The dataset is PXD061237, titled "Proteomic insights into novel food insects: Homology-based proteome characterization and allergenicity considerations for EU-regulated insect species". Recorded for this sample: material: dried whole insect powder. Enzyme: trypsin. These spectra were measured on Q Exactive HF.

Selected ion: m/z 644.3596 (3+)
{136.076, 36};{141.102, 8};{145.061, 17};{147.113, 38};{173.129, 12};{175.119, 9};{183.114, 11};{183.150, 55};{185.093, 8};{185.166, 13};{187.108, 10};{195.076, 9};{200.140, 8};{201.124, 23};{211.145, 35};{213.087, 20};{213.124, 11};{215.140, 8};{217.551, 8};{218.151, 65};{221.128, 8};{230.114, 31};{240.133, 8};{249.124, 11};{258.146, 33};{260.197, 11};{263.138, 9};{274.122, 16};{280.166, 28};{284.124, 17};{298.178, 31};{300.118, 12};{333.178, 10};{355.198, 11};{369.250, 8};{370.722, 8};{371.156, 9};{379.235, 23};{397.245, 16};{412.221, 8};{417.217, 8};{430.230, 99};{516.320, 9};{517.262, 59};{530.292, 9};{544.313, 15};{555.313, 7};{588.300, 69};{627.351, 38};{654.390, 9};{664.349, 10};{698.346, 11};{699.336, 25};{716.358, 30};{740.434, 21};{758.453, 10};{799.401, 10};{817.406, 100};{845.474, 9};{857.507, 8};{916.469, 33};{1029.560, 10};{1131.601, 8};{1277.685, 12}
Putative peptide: SGLPLSVFTIVTQASPDAK
Confidence: 99%
PTMs: none
Formula: C87H143N21O28
Theoretical neutral mass: 1930.0411 Da
Mass error: +8.2 ppm
Share of listed intensity explained: 76%
Cleavages seen: 15 of 18
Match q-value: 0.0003
Peak assignments:
mz,ion
147.113,y1
218.151,y2
333.178,y3
430.230,y4
517.262,y5
588.300,y6
716.358,y7
817.406,y8
916.469,y9
1029.560,y10
1277.685,y12
145.061,b2
258.146,b3
355.198,b4
555.313,b6
654.390,b7
200.140,y2-H2O
201.124,y2-NH3
412.221,y4-H2O
698.346,y7-H2O
699.336,y7-NH3
799.401,y8-H2O
240.133,b3-H2O
183.150,int LP-CO
185.093,int SP
187.108,int SV
211.145,int LP
213.087,int PD
215.140,int TI
221.128,int FT-CO
230.114,int TQ
249.124,int FT
280.166,int PLS-H2O
284.124,int PDA
298.178,int PLS
300.118,int SPD
371.156,int ASPD
397.245,int PLSV
544.313,int PLSVF